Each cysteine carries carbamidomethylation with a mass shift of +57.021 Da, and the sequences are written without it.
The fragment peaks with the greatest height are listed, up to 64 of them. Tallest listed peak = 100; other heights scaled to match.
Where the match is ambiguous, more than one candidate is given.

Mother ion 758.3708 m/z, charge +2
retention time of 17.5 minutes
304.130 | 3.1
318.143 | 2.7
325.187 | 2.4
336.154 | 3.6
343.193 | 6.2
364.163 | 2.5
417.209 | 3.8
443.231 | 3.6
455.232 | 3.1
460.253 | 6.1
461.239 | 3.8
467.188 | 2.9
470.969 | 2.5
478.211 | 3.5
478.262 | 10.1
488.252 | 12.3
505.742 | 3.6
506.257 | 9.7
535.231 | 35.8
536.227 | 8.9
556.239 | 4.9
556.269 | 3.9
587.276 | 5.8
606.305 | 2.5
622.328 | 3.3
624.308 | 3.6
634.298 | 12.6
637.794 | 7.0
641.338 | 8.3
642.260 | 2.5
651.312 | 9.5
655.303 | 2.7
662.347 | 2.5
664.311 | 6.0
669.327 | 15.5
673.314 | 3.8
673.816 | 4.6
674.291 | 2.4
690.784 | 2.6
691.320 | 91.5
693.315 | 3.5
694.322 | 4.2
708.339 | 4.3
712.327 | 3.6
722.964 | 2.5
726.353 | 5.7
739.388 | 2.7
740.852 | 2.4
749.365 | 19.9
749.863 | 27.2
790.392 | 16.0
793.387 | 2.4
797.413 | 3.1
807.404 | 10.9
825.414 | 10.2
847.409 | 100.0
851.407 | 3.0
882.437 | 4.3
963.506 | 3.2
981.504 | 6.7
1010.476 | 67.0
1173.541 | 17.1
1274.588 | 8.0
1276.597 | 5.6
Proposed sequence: GIATYYGVGVGNCGK [secure, 99%]
Mods: only the fixed ones; Formula: C66H102N18O21S; Theoretical neutral mass: 1514.7188 Da; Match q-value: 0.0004; Measured neutral mass: 1514.727 Da
Peak assignments: 847.409 = y9; 691.320 = y7; 1010.476 = y10; 535.231 = y5; 749.863 = parent-NH3++; 749.365 = parent-H2O++; 1173.541 = y11; 790.392 = y8; 669.327 = b6; 634.298 = y6; 488.252 = b5-H2O; 807.404 = b8-H2O; 825.414 = b8; 506.257 = b5; 651.312 = b6-H2O; 1274.588 = y12; 637.794 = y12++; 981.504 = b10; 343.193 = b4; 664.311 = y13-H2O++; 587.276 = y11++; 726.353 = b7; 673.816 = y13++ isotope; 708.339 = b7-H2O; 882.437 = b9; 673.314 = y13++; 336.154 = ATY internal; 505.742 = y10++; 478.211 = y4; 963.506 = b10-H2O; 318.143 = ATY-H2O internal; 364.163 = y3; 674.291 = y7-NH3; 325.187 = b4-H2O

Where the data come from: Organisms in this study: Pichia kudriavzevii and Pichia kluyveri. The sample: material: cells from culture; treatment: mono-culture. The digesting enzyme was trypsin. The measurements were made on timsTOF Pro.